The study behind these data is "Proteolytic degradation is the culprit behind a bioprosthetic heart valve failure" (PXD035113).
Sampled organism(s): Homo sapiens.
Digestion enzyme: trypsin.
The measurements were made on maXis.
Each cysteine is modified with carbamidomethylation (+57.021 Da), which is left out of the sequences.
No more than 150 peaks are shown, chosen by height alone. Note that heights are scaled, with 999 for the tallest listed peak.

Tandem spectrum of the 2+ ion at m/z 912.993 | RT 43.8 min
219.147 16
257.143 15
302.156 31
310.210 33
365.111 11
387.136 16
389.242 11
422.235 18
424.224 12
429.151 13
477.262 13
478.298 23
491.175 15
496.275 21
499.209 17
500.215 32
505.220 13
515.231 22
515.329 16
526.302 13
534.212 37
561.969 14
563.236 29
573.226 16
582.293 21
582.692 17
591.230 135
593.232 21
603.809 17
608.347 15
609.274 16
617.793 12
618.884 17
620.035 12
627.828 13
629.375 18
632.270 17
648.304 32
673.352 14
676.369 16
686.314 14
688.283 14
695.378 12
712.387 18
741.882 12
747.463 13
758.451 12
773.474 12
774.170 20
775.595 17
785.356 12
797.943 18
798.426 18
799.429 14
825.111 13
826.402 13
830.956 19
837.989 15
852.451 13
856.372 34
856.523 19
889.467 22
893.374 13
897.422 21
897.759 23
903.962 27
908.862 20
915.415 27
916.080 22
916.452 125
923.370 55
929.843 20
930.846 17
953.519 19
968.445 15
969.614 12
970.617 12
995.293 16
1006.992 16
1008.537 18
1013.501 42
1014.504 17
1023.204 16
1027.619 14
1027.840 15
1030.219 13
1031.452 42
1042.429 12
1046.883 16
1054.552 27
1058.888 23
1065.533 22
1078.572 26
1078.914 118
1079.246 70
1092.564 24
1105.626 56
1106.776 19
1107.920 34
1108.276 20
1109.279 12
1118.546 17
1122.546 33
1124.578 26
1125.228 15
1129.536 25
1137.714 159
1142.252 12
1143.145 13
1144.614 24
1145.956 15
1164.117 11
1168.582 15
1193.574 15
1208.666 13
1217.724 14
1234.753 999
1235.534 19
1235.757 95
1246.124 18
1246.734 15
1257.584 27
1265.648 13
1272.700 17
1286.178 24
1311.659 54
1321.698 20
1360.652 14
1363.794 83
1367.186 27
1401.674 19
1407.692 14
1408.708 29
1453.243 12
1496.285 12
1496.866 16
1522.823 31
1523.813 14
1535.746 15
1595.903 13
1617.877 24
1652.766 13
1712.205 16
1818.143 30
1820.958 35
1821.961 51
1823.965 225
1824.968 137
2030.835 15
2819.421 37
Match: VMACEPPALVELVAAVR
ID confidence: 99%
Molecular formula: C80H137N21O23S2; Backbone bonds with an ion: 8 of 16; From protein: Soluble scavenger receptor cysteine-rich domain-containing protein SSC5D (SSC5D, A1L4H1); Position in protein: 1482-1498; Precursor neutral mass: 1823.971 Da
Fragment assignments:
515.329 y5
856.523 y8
969.614 y9
1137.714 y11
1234.753 y12
1363.794 y13
797.943 y15++
302.156 b3
591.230 b5
688.283 b6
856.372 b8
1217.724 y12-NH3
573.226 b5-H2O
563.236 a5
1824.968 p
387.136 internal CEP
970.617 y9 isotope
1235.757 y12 isotope